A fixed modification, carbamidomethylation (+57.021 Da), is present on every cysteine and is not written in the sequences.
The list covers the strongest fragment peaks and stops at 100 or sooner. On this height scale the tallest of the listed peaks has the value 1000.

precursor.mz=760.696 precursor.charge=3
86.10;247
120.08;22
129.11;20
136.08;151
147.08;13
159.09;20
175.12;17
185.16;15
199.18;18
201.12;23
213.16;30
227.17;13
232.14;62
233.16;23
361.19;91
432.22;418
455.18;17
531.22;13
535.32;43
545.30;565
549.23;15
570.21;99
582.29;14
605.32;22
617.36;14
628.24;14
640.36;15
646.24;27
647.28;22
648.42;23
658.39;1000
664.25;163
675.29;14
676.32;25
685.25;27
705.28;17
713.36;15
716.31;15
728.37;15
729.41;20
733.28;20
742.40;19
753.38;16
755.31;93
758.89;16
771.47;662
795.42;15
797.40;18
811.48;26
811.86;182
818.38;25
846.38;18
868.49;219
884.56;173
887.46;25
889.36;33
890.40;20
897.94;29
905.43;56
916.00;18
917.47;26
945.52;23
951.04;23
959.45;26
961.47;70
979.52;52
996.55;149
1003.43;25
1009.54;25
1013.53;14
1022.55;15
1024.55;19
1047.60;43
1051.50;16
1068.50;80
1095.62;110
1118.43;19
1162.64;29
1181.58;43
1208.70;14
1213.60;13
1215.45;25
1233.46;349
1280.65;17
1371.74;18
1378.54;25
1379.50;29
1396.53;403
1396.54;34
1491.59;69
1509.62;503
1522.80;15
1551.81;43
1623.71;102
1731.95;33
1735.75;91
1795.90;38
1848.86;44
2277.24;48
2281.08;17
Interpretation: TGAGDFDPQNDDYLILLAEGR [99%]
Bonds covered: 14 of 20
Observed mass: 2279.066 Da
Order not shown by the fragments: T1-F6, P8-Q9
Marked peaks: Imm-L/I at 86.10; Imm-F at 120.08; Imm-Y at 136.08; y1 at 175.12; int. LI-CO at 199.18; int. LI at 227.17; y2 at 232.14; y3 at 361.19; y4 at 432.22; b6-H2O at 531.22; y5 at 545.30; b6 at 549.23; int. PQNDD at 570.21; b7-H2O at 646.24; y6 at 658.39; b7 at 664.25; int. PQNDDY at 733.28; y7 at 771.47; y8 at 884.56; b9 at 889.36; b10 at 1003.43; b11 at 1118.43; y10 at 1162.64; b12-H2O at 1215.45; b12 at 1233.46; b13-H2O at 1378.54; b13-NH3 at 1379.50; b13 at 1396.53; b14-H2O at 1491.59; b14 at 1509.62; b16 at 1735.75; b17 at 1848.86

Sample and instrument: Taxonomy: Pseudomonas fluorescens. Sample conditions: material: cells; medium: BHI broth; time: 24 h growth; extract: whole-cell lysate, tryptic digest. The peptides result from digestion with trypsin. Spectra were acquired on TripleTOF 6600.